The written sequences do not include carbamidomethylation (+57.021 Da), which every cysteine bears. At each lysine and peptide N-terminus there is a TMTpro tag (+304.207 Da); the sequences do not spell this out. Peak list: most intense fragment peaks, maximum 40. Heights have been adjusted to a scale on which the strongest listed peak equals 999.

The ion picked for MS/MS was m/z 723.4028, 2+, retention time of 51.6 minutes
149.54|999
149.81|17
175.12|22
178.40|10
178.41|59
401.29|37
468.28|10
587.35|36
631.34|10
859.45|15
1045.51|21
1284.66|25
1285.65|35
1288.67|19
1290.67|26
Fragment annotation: 175.12 [y1+], 401.29 [y3+], 587.35 [y5+], 468.28 [b1+], 631.34 [b2+], 859.45 [b4+], 1045.51 [b6+]
Shortlist: {"YYIDADLLR": "good"}
Modified residues: only the fixed ones | Chemical formula: C61[13C]7H105N13[15N]2O19 | Calculated mass: 1444.7887 Da | Error: +1.6 ppm | Share of listed intensity explained: 11% | Backbone bonds with an ion: 5 of 8 | Source protein: Nucleoporin p54 (NUP54, Q7Z3B4) | Protein's organism: Homo sapiens | Precursor neutral mass: 1444.791 Da | Residues whose order the peaks leave open: I3-D4, A5-D6

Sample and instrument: Sample: Homo sapiens. Digest: trypsin. Spectra were acquired by HCD fragmentation; the instrument was Orbitrap Fusion Lumos.